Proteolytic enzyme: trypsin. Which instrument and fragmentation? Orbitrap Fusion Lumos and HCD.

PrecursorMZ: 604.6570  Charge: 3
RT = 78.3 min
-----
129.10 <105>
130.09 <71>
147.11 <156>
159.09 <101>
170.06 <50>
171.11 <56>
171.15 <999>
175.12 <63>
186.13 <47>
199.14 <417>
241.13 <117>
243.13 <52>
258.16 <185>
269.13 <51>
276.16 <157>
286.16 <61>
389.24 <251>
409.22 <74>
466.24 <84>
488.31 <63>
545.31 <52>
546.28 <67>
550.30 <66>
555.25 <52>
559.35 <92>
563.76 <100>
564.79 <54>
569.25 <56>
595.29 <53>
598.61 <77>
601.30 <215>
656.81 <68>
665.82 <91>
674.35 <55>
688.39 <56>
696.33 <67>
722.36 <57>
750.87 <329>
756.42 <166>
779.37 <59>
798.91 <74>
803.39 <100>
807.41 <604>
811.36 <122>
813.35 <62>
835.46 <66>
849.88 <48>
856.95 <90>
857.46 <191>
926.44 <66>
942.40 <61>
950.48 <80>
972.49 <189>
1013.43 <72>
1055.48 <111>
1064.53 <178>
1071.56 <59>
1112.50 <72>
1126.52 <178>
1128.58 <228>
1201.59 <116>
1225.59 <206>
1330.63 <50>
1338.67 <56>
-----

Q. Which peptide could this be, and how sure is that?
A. VVLGIEHNDFEAVLEK, 99%

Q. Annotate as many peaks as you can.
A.
- a2, 171.15
- y14++, 807.41
- b2, 199.14
- y13++, 750.87
- y3, 389.24
- y10++, 601.30
- y9, 1064.53
- y2, 276.16
- y1, 147.11
- y10, 1201.59
- y1-H2O, 129.10
- y5, 559.35
- y11++, 665.82
- y15++, 856.95
- y8, 950.48
- y14-NH3++, 798.91
- y1-NH3, 130.09
- y11-H2O++, 656.81
- y7, 835.46
- y4, 488.31
- y12++, 722.36
- y6, 688.39
- int(LG), 171.11
- int(IE), 243.13
- y11, 1330.63